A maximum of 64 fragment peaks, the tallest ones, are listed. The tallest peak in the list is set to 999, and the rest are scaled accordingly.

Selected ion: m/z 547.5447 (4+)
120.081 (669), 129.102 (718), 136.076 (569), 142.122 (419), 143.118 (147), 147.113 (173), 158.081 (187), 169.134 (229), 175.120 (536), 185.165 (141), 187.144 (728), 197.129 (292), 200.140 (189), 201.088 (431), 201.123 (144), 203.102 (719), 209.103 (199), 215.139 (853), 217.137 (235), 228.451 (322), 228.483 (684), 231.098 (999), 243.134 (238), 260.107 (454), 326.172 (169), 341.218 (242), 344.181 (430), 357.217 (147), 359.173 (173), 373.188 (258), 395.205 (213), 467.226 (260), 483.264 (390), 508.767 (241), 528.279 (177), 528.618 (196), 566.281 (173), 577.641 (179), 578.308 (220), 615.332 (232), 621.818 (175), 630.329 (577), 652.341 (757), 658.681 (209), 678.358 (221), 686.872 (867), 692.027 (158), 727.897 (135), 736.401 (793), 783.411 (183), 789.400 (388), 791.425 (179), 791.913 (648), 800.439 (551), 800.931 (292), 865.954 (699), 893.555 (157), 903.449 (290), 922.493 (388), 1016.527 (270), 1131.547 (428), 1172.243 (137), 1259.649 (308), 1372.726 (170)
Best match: ITELMQVLKDLNHGKYER
Est. probability: 0.99
Modified residues: none | Calculated mass: 2186.1518 Da | Mass error: -0.9 ppm | Bonds covered: 15 of 17 | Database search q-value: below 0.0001 | Protein's organism: Homo sapiens | Precursor neutral mass: 2186.150 Da | Order not shown by the fragments: G14-K15, Y16-E17
Annotation: [(231.098, "int(TE)"), (686.872, "y11²⁺"), (215.139, "b2"), (736.401, "y12²⁺"), (652.341, "y5"), (187.144, "a2"), (203.102, "int(TE-CO)"), (865.954, "y14²⁺"), (791.913, "y13-NH3²⁺"), (630.329, "y10²⁺"), (136.076, "imm Y"), (800.439, "y13²⁺"), (175.120, "y1"), (260.107, "int(MQ)"), (344.181, "b3"), (1131.547, "y9"), (922.493, "y15²⁺"), (789.400, "y6"), (1259.649, "y10"), (197.129, "b2-H2O"), (903.449, "y7"), (1016.527, "y8"), (467.226, "y3"), (373.188, "int(LMQ)"), (341.218, "int(QVL)"), (508.767, "y8²⁺"), (243.134, "int(EL)"), (615.332, "y15³⁺"), (678.358, "y11-NH3²⁺"), (395.205, "y6²⁺"), (791.425, "y13-H2O²⁺"), (577.641, "y14³⁺"), (621.818, "y10-NH3²⁺"), (359.173, "int(MQV)"), (566.281, "y9²⁺"), (1372.726, "y11"), (326.172, "b3-H2O"), (692.027, "y17³⁺"), (727.897, "y12-NH3²⁺")]

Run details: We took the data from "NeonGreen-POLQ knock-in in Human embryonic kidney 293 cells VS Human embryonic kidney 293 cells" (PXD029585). Source organism: Homo sapiens. Recorded for this sample: strain: HEK-293T; material: nuclear extract; extract: mNeonGreen-Trap immunoprecipitation. Digestion: trypsin. The measurements used Orbitrap Exploris 480 as the mass spectrometer and HCD for fragmentation.